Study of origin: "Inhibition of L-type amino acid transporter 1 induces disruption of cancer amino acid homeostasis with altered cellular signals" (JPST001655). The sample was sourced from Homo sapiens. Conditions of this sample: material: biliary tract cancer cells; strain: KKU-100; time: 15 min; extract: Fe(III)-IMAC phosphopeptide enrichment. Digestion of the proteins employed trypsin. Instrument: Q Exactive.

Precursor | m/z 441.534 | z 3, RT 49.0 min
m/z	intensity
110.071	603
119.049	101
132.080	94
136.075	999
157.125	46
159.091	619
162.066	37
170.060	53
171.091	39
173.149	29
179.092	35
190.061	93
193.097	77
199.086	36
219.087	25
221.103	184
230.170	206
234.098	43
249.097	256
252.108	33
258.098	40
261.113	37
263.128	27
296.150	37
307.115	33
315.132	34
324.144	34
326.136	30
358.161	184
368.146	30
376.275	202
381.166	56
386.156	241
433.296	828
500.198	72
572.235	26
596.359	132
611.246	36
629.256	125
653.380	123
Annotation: imm(H) = 110.071; imm(Y) = 136.075; imm(W) = 159.091; intact tag = 230.170; b2-H3PO4 = 249.097; int(HW-CO) = 296.150; b5-H3PO4++ = 315.132; int(HW) = 324.144; y1 = 376.275; int(HWG) = 381.166; b3-H3PO4 = 386.156; y2 = 433.296; b4-H3PO4 = 572.235; y3 = 596.359; b5-H3PO4 = 629.256; y4 = 653.380
Peptide call: [Acetyl]-S[Phospho]HHWGYGK[TMT6plex] 99%
Modified residues: acetylation on the N-terminus, phosphorylation on S1 and a TMT 6/10/11-plex tag on K8; Molecular formula: C55[13C]4H81N15[15N]O17P; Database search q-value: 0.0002; Measured neutral mass: 1321.580 Da